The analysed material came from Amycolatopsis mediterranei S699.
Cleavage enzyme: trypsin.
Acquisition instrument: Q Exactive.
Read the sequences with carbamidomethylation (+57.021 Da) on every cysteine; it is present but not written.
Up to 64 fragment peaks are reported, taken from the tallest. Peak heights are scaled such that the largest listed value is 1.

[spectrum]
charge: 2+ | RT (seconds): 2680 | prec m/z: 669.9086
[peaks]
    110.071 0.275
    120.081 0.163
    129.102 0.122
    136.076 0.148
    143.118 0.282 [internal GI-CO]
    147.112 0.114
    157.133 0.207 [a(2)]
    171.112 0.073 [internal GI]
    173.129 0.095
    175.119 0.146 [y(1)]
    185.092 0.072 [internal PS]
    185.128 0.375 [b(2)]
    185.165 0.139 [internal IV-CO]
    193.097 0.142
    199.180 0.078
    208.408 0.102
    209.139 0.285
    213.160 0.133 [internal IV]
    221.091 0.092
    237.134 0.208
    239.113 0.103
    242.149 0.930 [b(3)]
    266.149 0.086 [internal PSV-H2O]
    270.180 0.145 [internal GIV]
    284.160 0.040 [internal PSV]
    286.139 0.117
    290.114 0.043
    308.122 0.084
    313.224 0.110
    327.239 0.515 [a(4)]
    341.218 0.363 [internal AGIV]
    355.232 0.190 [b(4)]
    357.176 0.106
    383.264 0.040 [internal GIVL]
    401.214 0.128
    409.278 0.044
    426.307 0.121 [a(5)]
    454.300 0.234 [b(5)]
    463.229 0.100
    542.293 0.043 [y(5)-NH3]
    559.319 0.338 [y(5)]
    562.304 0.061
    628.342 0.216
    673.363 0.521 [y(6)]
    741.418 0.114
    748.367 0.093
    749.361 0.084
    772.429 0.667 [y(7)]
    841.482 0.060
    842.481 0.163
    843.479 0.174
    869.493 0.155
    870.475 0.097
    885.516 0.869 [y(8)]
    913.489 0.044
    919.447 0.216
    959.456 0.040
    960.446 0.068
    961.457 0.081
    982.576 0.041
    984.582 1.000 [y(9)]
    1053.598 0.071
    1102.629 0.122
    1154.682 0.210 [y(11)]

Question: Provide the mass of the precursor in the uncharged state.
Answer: It is 1337.803 Da, since (m/z − 1.00728) × 2 gives that value.

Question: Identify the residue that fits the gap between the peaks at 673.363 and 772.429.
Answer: A residue mass of 99.068, that of valine (V), matches the observed gap of 99.066.

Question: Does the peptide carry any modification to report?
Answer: Nope.

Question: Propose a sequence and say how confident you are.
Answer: IAGIVLVNPSVTR 0.99
Likely also present: DGIALQIGAVPER/2 at m/z 669.87, with b(3) 286.139, b(4) 357.176, y(3) 401.214, y(6) 628.342, y(10) 1053.598